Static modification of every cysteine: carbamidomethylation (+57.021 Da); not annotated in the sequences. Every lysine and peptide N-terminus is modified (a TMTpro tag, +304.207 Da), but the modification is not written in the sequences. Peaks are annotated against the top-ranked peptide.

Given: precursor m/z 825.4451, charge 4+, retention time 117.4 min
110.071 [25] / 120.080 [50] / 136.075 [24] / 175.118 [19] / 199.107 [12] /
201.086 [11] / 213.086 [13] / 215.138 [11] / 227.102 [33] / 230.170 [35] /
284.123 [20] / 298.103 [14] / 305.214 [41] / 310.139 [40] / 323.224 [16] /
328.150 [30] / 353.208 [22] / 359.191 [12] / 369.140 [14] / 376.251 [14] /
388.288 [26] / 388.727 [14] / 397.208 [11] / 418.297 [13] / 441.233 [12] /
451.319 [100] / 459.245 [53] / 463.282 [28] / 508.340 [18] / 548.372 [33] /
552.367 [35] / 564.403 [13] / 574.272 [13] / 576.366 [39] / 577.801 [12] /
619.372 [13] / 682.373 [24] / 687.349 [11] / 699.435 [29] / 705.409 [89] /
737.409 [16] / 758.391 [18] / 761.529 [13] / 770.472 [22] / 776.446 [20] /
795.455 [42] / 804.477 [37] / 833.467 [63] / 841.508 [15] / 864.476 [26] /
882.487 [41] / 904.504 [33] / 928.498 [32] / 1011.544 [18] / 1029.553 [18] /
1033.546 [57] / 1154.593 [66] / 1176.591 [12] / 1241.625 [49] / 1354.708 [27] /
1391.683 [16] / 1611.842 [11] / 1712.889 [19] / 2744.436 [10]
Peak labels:
y1 +R: 175.118
y3 +HF: 459.245
y4 +D: 574.272
y6 +AI: 758.391
y8 +GL: 928.498
y10 +PE: 1154.593
y10(2+): 577.801
y11 +S: 1241.625
y12 +I: 1354.708
y15 +SGL: 1611.842
y16 +T: 1712.889
b1 +A: 376.251
b2 +S: 463.282
b3 +L: 576.366
b4 +E: 705.409
b5 +A: 776.446
b6 +G: 833.467
b7 +A: 904.504
b8 +E: 1033.546
y3-18: 441.233
y19-18(2+): 1011.544
a3: 548.372
internal-EP-28: 199.107
internal-EA: 201.086
internal-TI: 215.138
internal-EP: 227.102
internal-PEG: 284.123
internal-PET-18: 310.139
internal-PET: 328.150
internal-ITSG: 359.191
internal-PEGL: 397.208
imm(H): 110.071
imm(F): 120.080
cleaved tag: 305.214
Candidate sequences:
1. ASLEAGAEPETIITSGLISPEGLAIDHFR: almost certain, 99%
Theoretical neutral mass: 3297.7417 Da
Error: +2.9 ppm
Cleavages seen: 18 of 28
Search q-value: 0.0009
Precursor neutral mass: 3297.751 Da
Residues the ladder does not order: P9-I13, S15-L17, P20-E21, G22-L23, A24-I25, H27-F28

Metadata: The sample was taken from Mus musculus. Sample conditions: material: chondrocytes; extract: total protein (unenriched); fraction: 12. Digestion was done with trypsin. Spectrometer: Orbitrap Fusion Lumos.